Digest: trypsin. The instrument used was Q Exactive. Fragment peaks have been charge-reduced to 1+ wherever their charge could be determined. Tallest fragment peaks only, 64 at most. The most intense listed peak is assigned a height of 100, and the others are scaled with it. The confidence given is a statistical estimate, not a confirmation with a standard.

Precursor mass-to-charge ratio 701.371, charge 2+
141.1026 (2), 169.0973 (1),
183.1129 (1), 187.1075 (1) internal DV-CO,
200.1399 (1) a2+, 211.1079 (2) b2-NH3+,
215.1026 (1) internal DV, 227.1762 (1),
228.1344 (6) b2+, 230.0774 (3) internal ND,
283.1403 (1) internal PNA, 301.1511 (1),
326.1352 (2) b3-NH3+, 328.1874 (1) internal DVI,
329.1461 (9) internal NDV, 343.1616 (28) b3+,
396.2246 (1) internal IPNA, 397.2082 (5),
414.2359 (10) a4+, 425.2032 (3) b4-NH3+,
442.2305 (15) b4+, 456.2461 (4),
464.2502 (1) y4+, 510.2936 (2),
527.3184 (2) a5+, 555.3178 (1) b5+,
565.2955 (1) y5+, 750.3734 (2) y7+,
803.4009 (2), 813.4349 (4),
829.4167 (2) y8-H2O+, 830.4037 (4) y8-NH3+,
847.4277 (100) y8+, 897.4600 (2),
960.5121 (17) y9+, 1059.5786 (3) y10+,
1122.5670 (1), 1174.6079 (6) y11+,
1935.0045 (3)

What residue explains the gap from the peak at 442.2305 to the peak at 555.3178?
Peak-to-peak difference 113.0873; matches leucine or isoleucine (L/I), residue mass 113.0841.

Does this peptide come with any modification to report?
No modifications to list.

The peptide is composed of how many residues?
Peptide length = 13 residues.

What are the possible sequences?
LNDVIPNATTTSR [near certain, 99%]